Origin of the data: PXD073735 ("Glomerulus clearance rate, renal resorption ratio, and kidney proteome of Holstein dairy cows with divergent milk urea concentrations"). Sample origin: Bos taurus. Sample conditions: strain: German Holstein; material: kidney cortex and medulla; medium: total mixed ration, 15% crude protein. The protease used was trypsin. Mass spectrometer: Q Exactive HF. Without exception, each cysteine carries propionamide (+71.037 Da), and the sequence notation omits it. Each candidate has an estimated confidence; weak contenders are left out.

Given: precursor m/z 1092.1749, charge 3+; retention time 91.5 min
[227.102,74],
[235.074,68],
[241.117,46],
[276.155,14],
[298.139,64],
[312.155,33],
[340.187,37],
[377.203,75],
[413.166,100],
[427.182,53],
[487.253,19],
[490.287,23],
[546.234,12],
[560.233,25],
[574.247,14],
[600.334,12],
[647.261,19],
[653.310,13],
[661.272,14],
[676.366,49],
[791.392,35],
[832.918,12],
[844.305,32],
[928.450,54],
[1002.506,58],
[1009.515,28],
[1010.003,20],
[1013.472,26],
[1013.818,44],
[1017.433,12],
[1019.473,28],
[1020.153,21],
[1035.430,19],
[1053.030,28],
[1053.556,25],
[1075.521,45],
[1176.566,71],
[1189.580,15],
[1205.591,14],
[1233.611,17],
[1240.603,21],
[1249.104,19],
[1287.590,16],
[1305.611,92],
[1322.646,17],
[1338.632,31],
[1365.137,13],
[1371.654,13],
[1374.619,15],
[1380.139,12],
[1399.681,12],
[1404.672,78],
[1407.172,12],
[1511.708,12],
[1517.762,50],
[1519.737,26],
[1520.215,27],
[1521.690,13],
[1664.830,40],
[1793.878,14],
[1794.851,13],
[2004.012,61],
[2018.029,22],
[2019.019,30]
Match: SMPEADFSSW[Dioxidation]TPLEFLVETFHDWITEK, 0.85
Monoisotopic mass: 3273.4852 Da
Error: +5.4 ppm
Explained intensity: 62%
Bonds covered: 20 of 26
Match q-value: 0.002
Protein: Dihydropteridine reductase (QDPR, Q3T0Z7)
Residues: 191-217
Order taken from the database: S1-M2, P3-A5, S9-W10, P12-L13, E26-K27
Explained peaks:
227.102 PE internal
276.155 y2
298.139 PEA internal
340.187 PLE internal
377.203 y3
413.166 PEAD internal
487.253 PLEF internal
490.287 y4
560.233 PEADF internal
600.334 PLEFL internal
653.310 y10(2+)
676.366 y5
791.392 y6
832.918 y13(2+)
928.450 y7
1002.506 y16(2+)
1019.473 y25(3+)
1053.030 y17(2+)
1075.521 y8
1176.566 y9
1205.591 y19(2+)
1249.104 y20(2+)
1287.590 y10-18
1305.611 y10
1322.646 y21(2+)
1380.139 y22(2+)
1404.672 y11
1517.762 y12
1664.830 y13
1793.878 y14
2004.012 y16